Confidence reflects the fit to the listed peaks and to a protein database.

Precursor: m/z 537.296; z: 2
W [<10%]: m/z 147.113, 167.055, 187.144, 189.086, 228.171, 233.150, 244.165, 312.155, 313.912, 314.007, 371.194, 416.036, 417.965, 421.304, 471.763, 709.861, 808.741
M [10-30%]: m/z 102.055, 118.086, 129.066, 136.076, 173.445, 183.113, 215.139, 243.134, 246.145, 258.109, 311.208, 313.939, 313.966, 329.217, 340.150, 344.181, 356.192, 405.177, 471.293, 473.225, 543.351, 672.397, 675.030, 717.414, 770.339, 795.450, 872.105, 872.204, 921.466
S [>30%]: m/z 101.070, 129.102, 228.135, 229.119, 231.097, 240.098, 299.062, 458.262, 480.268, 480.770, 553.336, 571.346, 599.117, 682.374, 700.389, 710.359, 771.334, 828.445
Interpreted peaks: 101.07 -> imm. Q; 102.06 -> imm. E; 118.09 -> y(1); 228.14 -> y(2)-H2O; 228.17 -> b(2); 229.12 -> y(2)-NH3; 246.15 -> y(2); 311.21 -> b(3)-H2O; 329.22 -> b(3); 344.18 -> int(TEL); 356.19 -> y(3)-H2O; 371.19 -> int(LEQ); 458.26 -> b(4); 473.23 -> int(TELE); 543.35 -> a(5); 553.34 -> b(5)-H2O; 571.35 -> b(5); 672.40 -> a(6); 682.37 -> b(6)-H2O; 700.39 -> b(6); 828.45 -> b(7)
Matches: {"KVTELEQQV": "99%"}
Formula: C46H80N12O17
Calculated monoisotopic mass: 1072.5764 Da
Explained intensity: 43%
Backbone bonds with an ion: 7 of 8
Taxon: Homo sapiens
Measured neutral mass: 1072.577 Da

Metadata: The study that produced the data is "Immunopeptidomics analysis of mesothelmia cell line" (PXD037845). organism=Homo sapiens. The spectra come from peptides that were not subjected to protease digestion. The measurements were made on Orbitrap Fusion.